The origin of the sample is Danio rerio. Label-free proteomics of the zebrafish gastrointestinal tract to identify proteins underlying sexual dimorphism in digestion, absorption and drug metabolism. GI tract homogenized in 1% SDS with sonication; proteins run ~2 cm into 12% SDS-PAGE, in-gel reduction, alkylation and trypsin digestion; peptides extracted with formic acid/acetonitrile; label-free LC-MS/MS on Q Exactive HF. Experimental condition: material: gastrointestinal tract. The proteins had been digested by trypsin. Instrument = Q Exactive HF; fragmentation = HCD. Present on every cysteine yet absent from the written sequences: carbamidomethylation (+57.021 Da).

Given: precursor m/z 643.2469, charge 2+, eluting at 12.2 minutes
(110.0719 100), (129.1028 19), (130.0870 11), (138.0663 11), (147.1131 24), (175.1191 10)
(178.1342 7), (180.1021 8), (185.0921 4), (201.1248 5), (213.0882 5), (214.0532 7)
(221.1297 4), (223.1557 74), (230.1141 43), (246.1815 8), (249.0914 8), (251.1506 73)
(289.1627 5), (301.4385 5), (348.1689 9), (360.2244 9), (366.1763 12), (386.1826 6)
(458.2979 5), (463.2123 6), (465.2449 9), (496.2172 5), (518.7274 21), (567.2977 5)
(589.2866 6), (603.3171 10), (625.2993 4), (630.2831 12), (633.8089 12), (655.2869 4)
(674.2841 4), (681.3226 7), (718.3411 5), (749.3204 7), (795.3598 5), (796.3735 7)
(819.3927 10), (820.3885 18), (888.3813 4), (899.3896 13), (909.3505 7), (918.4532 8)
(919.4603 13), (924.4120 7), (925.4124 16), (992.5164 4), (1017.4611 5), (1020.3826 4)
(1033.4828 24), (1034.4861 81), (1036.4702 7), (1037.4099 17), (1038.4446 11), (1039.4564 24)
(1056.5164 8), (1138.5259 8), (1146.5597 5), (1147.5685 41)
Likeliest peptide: TM[Oxidation]QCCGWNGR (good)
Molecular formula: C49H76N18O17S3
Monoisotopic mass: 1284.4798 Da
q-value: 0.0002
Measured neutral mass: 1284.479 Da
Stretches of unproven order: T1-M2, G6-G9
Assigned peaks:
mz,ion
175.12,y1
185.09,b2-CH4SO
249.09,b2
589.29,y5
749.32,y6
909.35,y7
1020.38,y8-NH3
1037.41,y8